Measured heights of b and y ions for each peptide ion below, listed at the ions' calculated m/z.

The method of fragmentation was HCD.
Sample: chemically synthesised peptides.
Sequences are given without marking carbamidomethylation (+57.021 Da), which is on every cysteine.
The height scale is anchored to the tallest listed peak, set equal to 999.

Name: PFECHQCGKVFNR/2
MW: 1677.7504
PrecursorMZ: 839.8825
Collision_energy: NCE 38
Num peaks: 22
175.119 362 y1+
245.128 503 b2+
289.162 117 y2+
374.171 369 b3+
436.230 402 y3+
534.202 167 b4+
535.299 294 y4+
573.285 265 y9++
653.301 187 y10++
663.394 95 y5+
671.261 182 b5+
720.415 478 y6+
791.356 169 y12++
799.319 168 b6+
880.446 961 y7+
1008.504 999 y8+
1144.466 69 b9+
1145.563 558 y9+
1243.535 59 b10+
1305.594 344 y10+
1434.636 187 y11+
1581.705 63 y12+

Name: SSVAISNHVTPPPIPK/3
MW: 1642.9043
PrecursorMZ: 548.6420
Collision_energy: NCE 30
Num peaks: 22
147.113 187 y1+
175.071 233 b2+
244.166 999 y2+
274.140 139 b3+
324.708 26 y6++
345.177 124 b4+
454.302 17 y4+
458.261 12 b5+
493.295 47 y9++
547.285 21 b11++
550.317 37 y10++
593.833 238 y11++
595.812 31 b12++
648.408 256 y6+
650.375 378 y12++
685.893 817 y13++
735.427 263 y14++
749.456 174 y7+
778.943 35 y15++
848.524 70 y8+
985.583 22 y9+
996.511 26 b10+

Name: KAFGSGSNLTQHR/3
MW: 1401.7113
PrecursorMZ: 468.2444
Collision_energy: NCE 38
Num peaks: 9
175.119 999 y1+
200.139 130 b2+
312.178 329 y2+
440.236 426 y3+
541.284 768 y4+
654.368 186 y5+
749.358 195 b8+
768.411 127 y6+
1056.518 129 y10+

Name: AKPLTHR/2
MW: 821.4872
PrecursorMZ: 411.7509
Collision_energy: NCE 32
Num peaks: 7
175.119 135 y1+
200.139 89 b2+
312.185 288 y5++
376.232 21 y6++
413.226 163 y3+
526.310 123 y4+
623.362 999 y5+

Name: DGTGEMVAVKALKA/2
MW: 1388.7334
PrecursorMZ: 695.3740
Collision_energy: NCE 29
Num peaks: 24
173.056 73 b2+
218.150 810 y2+
274.103 279 b3+
331.125 91 b4+
331.234 144 y3+
402.271 322 y4+
460.167 410 b5+
530.261 888 b11++
530.366 445 y5+
558.826 169 y11++
591.208 240 b6+
609.350 245 y12++
629.434 269 y6+
637.860 484 y13++
650.850 330 b13++
690.276 229 b7+
700.472 999 y7+
761.313 193 b8+
799.540 646 y8+
860.382 139 b9+
930.581 615 y9+
1059.514 243 b11+
1116.645 306 y11+
1172.598 290 b12+

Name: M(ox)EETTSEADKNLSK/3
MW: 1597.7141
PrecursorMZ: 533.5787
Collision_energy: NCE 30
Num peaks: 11
147.113 634 y1+
234.145 341 y2+
277.085 429 b2+
388.219 246 y7++
496.256 641 y9++
546.780 560 y10++
597.304 999 y11++
661.825 903 y12++
726.347 622 y13++
775.431 235 y7+
991.505 296 y9+

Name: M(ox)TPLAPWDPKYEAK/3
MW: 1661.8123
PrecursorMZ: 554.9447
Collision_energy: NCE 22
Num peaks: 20
147.113 23 y1+
218.150 63 y2+
249.090 332 b2+
368.205 212 y6++
425.719 5 y7++
459.227 12 b4+
510.256 11 y4+
530.264 40 b5+
567.285 122 y9++
602.803 96 y10++
658.821 11 b11++
659.346 35 y11++
707.872 999 y12++
723.342 20 b12++
735.404 38 y6+
758.396 19 y13++
850.430 10 y7+
928.423 15 b8+
1133.563 55 y9+
1204.600 11 y10+

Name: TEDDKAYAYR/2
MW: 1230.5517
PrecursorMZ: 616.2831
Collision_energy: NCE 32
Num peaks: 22
175.119 155 y1+
231.098 371 b2+
338.182 86 y2+
346.124 135 b3+
386.211 152 y6++
409.219 212 y3+
412.177 30 b7++
443.725 188 y7++
461.151 111 b4+
501.238 456 y8++
565.759 221 y9++
572.283 604 y4+
589.246 74 b5+
643.320 999 y5+
660.284 113 b6+
771.415 370 y6+
823.347 27 b7+
886.442 263 y7+
894.384 23 b8+
1001.469 631 y8+
1057.447 13 b9+
1130.511 41 y9+